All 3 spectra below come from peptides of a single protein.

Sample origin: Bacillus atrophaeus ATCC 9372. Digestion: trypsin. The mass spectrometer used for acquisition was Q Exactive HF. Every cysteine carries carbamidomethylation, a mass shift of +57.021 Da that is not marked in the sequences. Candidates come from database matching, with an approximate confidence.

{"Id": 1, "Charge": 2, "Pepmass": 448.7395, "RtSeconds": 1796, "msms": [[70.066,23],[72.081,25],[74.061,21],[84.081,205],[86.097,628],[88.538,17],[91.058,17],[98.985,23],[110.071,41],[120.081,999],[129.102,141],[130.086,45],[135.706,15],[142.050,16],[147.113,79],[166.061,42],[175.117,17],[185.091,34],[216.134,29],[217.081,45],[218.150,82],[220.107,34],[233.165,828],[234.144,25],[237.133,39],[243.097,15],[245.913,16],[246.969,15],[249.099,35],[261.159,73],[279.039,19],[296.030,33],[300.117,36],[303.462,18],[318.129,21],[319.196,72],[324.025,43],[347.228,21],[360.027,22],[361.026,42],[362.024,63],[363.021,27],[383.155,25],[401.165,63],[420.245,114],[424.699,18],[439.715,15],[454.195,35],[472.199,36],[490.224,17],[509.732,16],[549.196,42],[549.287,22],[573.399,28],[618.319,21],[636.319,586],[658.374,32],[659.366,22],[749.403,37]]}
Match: FISETTAK [confident]
Interpreted peaks:
- 120.08: imm. F
- 233.17: a2
- 86.10: imm. L/I
- 636.32: y6
- 84.08: imm. K-NH3
- 129.10: y1-H2O
- 420.25: y4
- 218.15: y2
- 147.11: y1
- 261.16: b2
- 319.20: y3
- 130.09: y1-NH3
- 217.08: int. SE
- 749.40: y7
- 300.12: int. SET-H2O
- 549.29: y5
- 318.13: int. SET
- 74.06: imm. T

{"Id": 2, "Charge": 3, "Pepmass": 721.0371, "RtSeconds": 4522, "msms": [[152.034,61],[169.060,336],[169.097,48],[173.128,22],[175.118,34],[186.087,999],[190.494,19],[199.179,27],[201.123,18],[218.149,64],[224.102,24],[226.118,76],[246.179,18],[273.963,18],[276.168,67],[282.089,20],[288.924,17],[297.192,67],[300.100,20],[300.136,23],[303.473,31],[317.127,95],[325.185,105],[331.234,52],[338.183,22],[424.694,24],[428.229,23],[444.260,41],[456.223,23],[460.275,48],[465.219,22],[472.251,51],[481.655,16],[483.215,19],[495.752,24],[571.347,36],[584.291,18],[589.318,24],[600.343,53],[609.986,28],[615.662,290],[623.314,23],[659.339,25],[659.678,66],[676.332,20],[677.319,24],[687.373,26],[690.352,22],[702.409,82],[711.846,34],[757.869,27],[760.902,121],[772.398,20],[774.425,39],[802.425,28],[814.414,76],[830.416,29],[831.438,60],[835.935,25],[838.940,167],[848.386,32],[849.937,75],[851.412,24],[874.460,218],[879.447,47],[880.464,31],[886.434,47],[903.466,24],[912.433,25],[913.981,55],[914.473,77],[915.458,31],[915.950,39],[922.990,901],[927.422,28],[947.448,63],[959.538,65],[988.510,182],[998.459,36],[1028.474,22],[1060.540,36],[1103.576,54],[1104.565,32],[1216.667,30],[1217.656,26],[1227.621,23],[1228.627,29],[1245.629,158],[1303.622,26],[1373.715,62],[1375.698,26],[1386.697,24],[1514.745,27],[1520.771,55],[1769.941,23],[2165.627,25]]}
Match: GQMPAGVFKGNDKELEELAK [confident]
Interpreted peaks:
- 186.09: b2
- 922.99: y17++
- 169.06: b2-NH3
- 615.66: y17+++
- 874.46: y16++
- 988.51: y18++
- 838.94: y15++
- 1245.63: y11
- 760.90: y13++
- 325.19: int. PAGV
- 317.13: b3
- 702.41: y6
- 914.47: y17-NH3++
- 814.41: y7-NH3
- 226.12: int. PAG
- 276.17: int. FK
- 959.54: y8
- 218.15: y2
- 1373.72: y12
- 831.44: y7
- 1520.77: y13
- 913.98: y17-H2O++
- 331.23: y3
- 472.25: int. PAGVF
- 460.28: y4
- 169.10: int. PA
- 915.95: b17++
- 1228.63: y11-H2O 13C
- 687.37: y12++
- 659.34: y18+++
- 589.32: y5
- 851.41: b16++
- 623.31: y11++
- 300.14: int. MPA
- 1227.62: y11-H2O
- 300.10: b3-NH3
- 201.12: y2-NH3

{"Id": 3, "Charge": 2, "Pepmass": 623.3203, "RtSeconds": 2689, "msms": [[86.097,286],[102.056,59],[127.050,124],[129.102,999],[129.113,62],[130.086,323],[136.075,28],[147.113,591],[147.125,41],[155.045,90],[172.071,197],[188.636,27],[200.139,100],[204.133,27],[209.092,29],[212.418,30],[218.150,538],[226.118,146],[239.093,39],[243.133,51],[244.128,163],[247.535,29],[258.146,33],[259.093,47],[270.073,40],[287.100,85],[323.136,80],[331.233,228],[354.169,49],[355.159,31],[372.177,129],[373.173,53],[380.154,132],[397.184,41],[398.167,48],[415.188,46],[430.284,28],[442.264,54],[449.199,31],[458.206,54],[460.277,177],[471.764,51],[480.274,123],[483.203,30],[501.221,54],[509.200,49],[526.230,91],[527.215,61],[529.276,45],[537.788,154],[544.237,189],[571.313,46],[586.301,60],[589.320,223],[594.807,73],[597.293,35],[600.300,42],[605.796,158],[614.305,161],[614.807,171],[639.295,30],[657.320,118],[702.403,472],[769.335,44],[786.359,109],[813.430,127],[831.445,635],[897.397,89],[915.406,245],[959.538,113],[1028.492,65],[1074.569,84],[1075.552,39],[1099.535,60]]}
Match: GNDKELEELAK [confident]
Interpreted peaks:
- 129.10: y1-H2O
- 831.45: y7
- 147.11: y1
- 218.15: y2
- 702.40: y6
- 130.09: y1-NH3
- 86.10: imm. L/I
- 915.41: b8
- 331.23: y3
- 589.32: y5
- 172.07: b2
- 544.24: b5
- 460.28: y4
- 614.81: precursor-NH3++
- 244.13: int. DK
- 537.79: y9++
- 372.18: int. ELE
- 813.43: y7-H2O
- 480.27: y8++
- 657.32: b6
- 959.54: y8
- 786.36: b7
- 200.14: y2-H2O
- 526.23: b5-H2O
- 155.05: b2-NH3
- 897.40: b8-H2O
- 287.10: b3
- 1074.57: y9
- 594.81: y10++
- 1028.49: b9
- 527.22: b5-NH3
- 586.30: y10-NH3++
- 1099.54: b10
- 102.06: imm. E
- 458.21: b8++
- 442.26: y4-H2O
- 501.22: int. ELEE
- 373.17: int. DKE
- 471.76: y8-NH3++
- 243.13: int. EL
- 354.17: int. ELE-H2O
- 398.17: b4-NH3
- 259.09: int. EE
- 415.19: b4
- 571.31: y5-H2O
- 529.28: y9-NH3++
- 769.34: b7-NH3
- 397.18: b4-H2O
- 270.07: b3-NH3
- 258.15: int. KE
- 355.16: int. DKE-H2O
- 449.20: b8-H2O++

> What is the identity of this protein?
Menaquinol:cytochrome c reductase cytochrome c subunit (BATR1942_09140, A0ABM5LYE8).

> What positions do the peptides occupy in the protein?
GQMPAGVFKGNDKELEELAK (228-247), GNDKELEELAK (237-247), FISETTAK (248-255).

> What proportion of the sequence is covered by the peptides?
Out of 255 residues, 28; that is 11%.